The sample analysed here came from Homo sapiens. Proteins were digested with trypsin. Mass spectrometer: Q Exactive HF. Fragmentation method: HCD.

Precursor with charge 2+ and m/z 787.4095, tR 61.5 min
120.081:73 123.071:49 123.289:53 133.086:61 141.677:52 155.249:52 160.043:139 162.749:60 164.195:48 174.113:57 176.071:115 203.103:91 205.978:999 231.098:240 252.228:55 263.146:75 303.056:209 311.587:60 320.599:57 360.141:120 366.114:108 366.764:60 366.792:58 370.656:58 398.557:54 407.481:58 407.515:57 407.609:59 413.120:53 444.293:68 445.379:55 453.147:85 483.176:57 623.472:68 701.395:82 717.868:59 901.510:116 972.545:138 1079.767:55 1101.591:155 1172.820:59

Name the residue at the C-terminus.
Arginine, symbol R.

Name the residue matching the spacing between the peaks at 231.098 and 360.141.
The separation is 129.043, consistent with glutamate (E) at residue mass 129.043.

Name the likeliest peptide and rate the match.
TEELEATVQEVLGR
Posterior probability: 0.99

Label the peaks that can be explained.
203.103 = a2, 231.098 = b2, 360.141 = b3, 444.293 = y4, 701.395 = y6, 901.510 = y8, 972.545 = y9, 1101.591 = y10

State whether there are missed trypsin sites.
Zero.

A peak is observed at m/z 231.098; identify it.
The m/z 231.098 peak is b2, meaning the first 2 residues (TE), charge 1+.

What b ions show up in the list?
b2 and b3.